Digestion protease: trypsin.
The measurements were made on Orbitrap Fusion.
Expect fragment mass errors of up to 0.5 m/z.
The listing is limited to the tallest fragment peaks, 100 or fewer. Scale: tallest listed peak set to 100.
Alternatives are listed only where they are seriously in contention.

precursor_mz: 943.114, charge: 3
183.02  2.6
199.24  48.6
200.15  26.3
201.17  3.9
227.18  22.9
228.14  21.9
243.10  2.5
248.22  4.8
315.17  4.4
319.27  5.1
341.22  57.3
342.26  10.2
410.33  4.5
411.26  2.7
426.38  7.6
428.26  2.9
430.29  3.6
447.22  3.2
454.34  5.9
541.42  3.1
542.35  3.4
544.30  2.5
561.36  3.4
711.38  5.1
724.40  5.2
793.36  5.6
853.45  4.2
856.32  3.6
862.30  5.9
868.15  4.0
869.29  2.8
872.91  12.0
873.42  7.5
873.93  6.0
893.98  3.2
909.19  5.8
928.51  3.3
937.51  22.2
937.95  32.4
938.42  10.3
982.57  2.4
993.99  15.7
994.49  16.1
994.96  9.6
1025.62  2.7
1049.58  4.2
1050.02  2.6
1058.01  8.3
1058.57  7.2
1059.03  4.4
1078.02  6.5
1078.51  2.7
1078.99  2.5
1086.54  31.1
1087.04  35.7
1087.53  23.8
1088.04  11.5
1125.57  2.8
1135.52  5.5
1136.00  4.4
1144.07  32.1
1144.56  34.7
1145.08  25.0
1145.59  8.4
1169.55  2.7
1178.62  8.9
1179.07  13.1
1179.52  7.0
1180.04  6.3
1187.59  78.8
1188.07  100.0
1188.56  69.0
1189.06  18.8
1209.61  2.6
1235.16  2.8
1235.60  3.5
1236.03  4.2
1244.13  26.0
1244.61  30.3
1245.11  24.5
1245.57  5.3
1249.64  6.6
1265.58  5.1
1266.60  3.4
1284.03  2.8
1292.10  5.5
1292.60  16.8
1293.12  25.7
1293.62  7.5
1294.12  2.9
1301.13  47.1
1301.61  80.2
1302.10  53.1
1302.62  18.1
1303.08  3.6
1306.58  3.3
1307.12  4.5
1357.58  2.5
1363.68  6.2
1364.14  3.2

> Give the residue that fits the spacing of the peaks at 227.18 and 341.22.
Observed 114.04, residue mass 114.04, matched to asparagine (N).

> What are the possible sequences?
LINLSDGQIEC(cam)YRGPEEEYNQATK (firm, 99%)

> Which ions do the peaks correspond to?
199.24: a2
227.18: b2
248.22: y2
319.27: y3
341.22: b3
447.22: y4
454.34: b4
541.42: b5
544.30: y5-NH3
561.36: y5
711.38: y12^2+
724.40: y6
853.45: y7
872.91: y14^2+
982.57: y8
993.99: y16^2+
1058.01: y17^2+
1086.54: y18^2+
1144.07: y19^2+
1178.62: y20-H2O^2+
1187.59: y20^2+
1244.13: y21^2+
1265.58: y11
1266.60: y11 iso1
1301.13: y22^2+
1357.58: y23^2+

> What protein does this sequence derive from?
NADPH-dependent FMN reductase (Nmar_1737, A9A2V6), residues 36 to 59.

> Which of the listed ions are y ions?
y2, y3, y4, y5, y6, y7, y8, y11, y12, y14, y16, y17, y18, y19, y20, y21, y22 and y23.

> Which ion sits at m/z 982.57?
m/z 982.57: y8, the last 8 residues (EEYNQATK), charge 1+.

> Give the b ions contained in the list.
b2, b3, b4 and b5.